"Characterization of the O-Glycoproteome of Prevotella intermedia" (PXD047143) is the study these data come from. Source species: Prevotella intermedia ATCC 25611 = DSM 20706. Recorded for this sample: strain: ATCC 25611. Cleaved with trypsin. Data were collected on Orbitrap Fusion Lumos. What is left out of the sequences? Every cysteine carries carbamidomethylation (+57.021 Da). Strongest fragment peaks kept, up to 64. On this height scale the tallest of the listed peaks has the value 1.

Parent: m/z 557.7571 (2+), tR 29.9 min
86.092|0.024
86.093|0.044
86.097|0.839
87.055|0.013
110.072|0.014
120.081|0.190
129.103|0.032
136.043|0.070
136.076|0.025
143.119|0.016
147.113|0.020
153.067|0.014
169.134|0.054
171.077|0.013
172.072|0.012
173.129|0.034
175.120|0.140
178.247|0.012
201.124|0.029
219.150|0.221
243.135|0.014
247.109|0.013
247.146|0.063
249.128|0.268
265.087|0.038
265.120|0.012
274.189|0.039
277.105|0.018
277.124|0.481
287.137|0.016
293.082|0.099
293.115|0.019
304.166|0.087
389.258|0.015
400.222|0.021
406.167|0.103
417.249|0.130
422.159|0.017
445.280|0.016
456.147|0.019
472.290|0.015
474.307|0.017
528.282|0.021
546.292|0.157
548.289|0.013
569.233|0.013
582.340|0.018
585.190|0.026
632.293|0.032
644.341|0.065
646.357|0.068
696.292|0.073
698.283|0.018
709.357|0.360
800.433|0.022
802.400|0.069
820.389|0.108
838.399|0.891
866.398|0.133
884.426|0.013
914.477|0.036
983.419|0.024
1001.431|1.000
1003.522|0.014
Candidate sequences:
- IM(+31.99)EYELER (confidence 90%)
PTMs: dioxidation on M2; Calculated mass: 1113.5012 Da; Order taken from the database: none
Peak annotations: y7 = 1001.43 | y6 = 838.40 | Imm-L/I = 86.10 | b2 = 277.12 | y5 = 709.36 | a2 = 249.13 | y4 = 546.29 | y1 = 175.12 | y3 = 417.25 | y6-H2O = 820.39 | b3 = 406.17 | internal M(+31.99)E = 293.08 | y2 = 304.17 | internal M(+31.99)E-CO = 265.09 | internal M(+31.99)EYE = 585.19 | Imm-Y = 136.08 | y7-H2O = 983.42 | y4-H2O = 528.28 | y3-NH3 = 400.22 | internal EY = 293.12 | internal M(+31.99)EY = 456.15 | internal EYE = 422.16 | y2-NH3 = 287.14 | internal EL = 243.14 | b4 = 569.23 | internal EY-CO = 265.12